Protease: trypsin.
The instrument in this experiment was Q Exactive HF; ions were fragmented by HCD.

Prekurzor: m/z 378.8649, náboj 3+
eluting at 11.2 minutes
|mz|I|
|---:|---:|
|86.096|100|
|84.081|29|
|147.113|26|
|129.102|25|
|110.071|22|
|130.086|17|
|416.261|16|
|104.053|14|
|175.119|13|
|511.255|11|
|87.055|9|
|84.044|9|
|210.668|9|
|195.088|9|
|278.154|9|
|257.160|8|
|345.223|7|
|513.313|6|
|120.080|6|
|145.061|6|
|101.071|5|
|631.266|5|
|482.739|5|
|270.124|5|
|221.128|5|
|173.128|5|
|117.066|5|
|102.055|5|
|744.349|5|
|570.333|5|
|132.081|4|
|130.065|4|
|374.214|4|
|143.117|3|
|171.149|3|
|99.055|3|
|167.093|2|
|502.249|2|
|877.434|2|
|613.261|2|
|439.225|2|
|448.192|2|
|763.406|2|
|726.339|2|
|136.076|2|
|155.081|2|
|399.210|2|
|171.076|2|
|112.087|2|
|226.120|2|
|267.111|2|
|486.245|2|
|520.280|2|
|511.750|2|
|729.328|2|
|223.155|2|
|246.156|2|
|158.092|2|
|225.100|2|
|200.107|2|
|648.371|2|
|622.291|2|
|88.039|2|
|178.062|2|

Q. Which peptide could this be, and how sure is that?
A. LGSNDKEIMK (prob. 99%)

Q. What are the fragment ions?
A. imm. E-H2O 84.044, imm. K-NH3 84.081, imm. L/I 86.096, imm. N 87.055, imm. D 88.039, imm. E 102.055, imm. M 104.053, GS-CO internal 117.066, y1-H2O 129.102, y1-NH3 130.086, a2 143.117, GS internal 145.061, y1 147.113, y2 278.154, y3-NH3 374.214, y7++ 439.225, y8++ 482.739, y9-H2O++ 502.249, y9++ 511.255, y4 520.280, y5 648.371, b7-H2O 726.339, b7 744.349, y6 763.406, y7 877.434

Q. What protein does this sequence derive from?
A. Tubulointerstitial nephritis antigen-like (TINAGL1, Q9GZM7), residues 346 to 355.

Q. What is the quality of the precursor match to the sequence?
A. Error in ppm: -1.9 (calculated m/z 378.8656).

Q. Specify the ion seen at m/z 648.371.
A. You are looking at y5 at m/z 648.371, which corresponds to the last 5 residues (KEIMK), charge 1+.

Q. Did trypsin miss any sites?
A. After K6; 1 in total.